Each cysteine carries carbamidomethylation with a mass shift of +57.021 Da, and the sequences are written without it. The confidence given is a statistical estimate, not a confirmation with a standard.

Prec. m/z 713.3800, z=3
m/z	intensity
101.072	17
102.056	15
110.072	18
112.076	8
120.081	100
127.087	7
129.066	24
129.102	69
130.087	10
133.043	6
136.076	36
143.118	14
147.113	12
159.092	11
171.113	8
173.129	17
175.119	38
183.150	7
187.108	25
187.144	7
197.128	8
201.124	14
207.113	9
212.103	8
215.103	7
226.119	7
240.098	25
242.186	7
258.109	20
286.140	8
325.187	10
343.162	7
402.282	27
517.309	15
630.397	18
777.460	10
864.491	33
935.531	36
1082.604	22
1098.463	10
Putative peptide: EQIKSLNN[Deamidated]QFASFIDKVR
Confidence: 35%
Next best: EQIKSLN[Deamidated]NQFASFIDKVR 35%; EQIKSLNNQ[Deamidated]FASFIDKVR 20%; EQIKSLNNQFASFIDKVR at M+1 10%
From protein: Keratin, type II cytoskeletal 1 (KRT1, P04264) | Position in protein: 182-199 | Precursor neutral mass: 2137.118 Da
Marked peaks under the best match:
120.081,immonium F
175.119,y1
935.531,y8
864.491,y7
402.282,y3
240.098,b2-H2O
1082.604,y9
258.109,b2
630.397,y5
173.129,int(SL-CO)
101.072,immonium Q
517.309,y4
102.056,a1
201.124,int(SL)
777.460,y6
242.186,int(IK)
343.162,int(LNN[Deamidated])

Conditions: The sample is from Homo sapiens. Conditions of this sample: material: peripheral blood mononuclear cells; treatment: inflammatory stimulation; extract: nuclear proteins; method: Q Exactive LC-MS/MS. The protein sample was treated with trypsin for digestion. Note that fragmentation was by HCD.